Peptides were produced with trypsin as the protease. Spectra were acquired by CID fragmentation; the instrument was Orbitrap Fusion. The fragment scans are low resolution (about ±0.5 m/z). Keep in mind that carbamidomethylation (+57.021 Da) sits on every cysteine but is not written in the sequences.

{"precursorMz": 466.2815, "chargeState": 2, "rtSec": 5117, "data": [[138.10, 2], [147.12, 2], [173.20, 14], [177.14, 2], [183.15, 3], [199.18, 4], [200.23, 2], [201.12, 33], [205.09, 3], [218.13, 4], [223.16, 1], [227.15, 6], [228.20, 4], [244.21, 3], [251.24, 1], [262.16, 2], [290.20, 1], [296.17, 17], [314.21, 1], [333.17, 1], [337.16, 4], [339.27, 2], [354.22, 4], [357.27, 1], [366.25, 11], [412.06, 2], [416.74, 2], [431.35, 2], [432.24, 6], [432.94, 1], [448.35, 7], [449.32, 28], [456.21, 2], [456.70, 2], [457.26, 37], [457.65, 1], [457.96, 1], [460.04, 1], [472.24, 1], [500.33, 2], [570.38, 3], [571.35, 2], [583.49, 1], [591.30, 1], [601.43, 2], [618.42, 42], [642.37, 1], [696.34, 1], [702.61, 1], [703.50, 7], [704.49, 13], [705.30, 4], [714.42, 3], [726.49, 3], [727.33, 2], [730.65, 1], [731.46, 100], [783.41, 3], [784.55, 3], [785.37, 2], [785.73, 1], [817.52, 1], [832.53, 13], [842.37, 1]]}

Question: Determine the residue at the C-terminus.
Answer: K, lysine.

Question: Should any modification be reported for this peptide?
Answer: No reportable modification.

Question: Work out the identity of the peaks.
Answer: a2 at 173.20; b2-H2O at 183.15; b2 at 201.12; y2 at 218.13; b3-H2O at 296.17; y6++ at 366.25; y7++ at 416.74; y4 at 432.24; prec-H2O++ at 457.26; b4 at 500.33; y5 at 618.42; y6 at 731.46; y7 at 832.53

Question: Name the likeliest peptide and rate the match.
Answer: VTLWTLAK, confident

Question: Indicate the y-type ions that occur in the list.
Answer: y2, y4, y5, y6 and y7.

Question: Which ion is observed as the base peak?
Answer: Peak at m/z 731.46, assigned y6: the last 6 residues (LWTLAK), charge 1+.